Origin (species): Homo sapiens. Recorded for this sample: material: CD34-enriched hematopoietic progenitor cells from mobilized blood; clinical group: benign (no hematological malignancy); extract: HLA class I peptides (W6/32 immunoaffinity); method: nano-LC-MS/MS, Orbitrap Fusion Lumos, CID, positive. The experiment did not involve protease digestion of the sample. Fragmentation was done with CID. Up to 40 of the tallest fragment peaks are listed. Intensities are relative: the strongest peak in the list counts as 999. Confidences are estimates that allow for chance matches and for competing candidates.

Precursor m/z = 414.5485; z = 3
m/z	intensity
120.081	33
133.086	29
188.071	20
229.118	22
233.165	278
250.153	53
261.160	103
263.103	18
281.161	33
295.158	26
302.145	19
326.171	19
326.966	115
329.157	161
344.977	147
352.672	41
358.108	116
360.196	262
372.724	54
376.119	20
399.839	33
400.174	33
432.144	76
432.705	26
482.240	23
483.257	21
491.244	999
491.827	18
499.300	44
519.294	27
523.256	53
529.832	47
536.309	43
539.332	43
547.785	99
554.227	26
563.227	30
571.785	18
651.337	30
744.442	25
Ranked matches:
1. FIFDVHVHEV (90%)
Formula: C60H84N14O15
Mass error: -0.3 ppm
Cleavages seen: 4 of 9
Source protein: Plexin-B2 (PLXNB2, O15031)
Location: 1698-1707
Protein's organism: Homo sapiens
Peaks accounted for: 483.257: y(4); 360.196: y(6)(2+); 491.244: y(8)(2+); 547.785: y(9)(2+); 261.160: b(2); 523.256: b(4); 229.118: y(2)-H2O; 482.240: y(8)-H2O(2+); 233.165: a(2); 263.103: int(FD); 120.081: imm(F)